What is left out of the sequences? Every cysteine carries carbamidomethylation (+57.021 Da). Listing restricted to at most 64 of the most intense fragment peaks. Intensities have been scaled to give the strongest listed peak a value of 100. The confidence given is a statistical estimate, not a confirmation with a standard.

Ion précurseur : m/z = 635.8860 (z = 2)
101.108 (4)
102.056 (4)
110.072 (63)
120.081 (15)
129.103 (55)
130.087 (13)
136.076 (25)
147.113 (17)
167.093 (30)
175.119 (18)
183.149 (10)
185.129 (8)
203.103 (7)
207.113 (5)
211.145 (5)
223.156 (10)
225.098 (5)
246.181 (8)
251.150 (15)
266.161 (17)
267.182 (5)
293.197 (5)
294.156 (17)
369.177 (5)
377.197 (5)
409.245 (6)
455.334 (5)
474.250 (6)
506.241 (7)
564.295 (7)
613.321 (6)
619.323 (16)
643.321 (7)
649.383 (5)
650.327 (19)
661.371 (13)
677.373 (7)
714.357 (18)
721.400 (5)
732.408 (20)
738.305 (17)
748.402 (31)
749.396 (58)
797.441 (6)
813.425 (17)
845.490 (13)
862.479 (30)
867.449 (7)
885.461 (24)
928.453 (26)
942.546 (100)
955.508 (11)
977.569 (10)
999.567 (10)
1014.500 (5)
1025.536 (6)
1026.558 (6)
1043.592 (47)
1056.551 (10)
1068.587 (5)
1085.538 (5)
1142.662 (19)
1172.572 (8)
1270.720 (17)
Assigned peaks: y8 942.546, y9 1043.592, y6 732.408, y10 1142.662, y1 175.119, y5 619.323, y7 845.490, y4 506.241, b4-NH3 409.245, y9-NH3 1026.558, b2-NH3 211.145, y3 377.197, a1 101.108, immonium E 102.056
Candidates, best first: {"KVTPLLIEMAR": "probable"}
Modified residues: none | Elemental formula: C57H103N15O15S | Precursor error: +7.5 ppm | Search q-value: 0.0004 | Source protein: DNA polymerase III subunit alpha (dnaE, A0A0B7GS92) | Location: 184-194 | Precursor neutral mass: 1269.757 Da | Stretches of unproven order: M9-A10
Probably mixed in: HLGEEGDIKDVATGYFR (3+), giving b2 251.150, y5 643.321, y6 714.357, b7 738.305, y7 813.425, y8 928.453, y9 1056.551

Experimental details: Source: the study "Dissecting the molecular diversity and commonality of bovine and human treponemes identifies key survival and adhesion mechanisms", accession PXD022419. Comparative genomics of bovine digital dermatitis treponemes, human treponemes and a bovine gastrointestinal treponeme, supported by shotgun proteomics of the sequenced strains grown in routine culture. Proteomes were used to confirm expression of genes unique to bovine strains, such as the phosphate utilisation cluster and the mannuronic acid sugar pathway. Sample conditions: organism: Treponema phagedenis; material: cell pellet. Peptides were generated by digestion with trypsin. Data acquired on Q Exactive.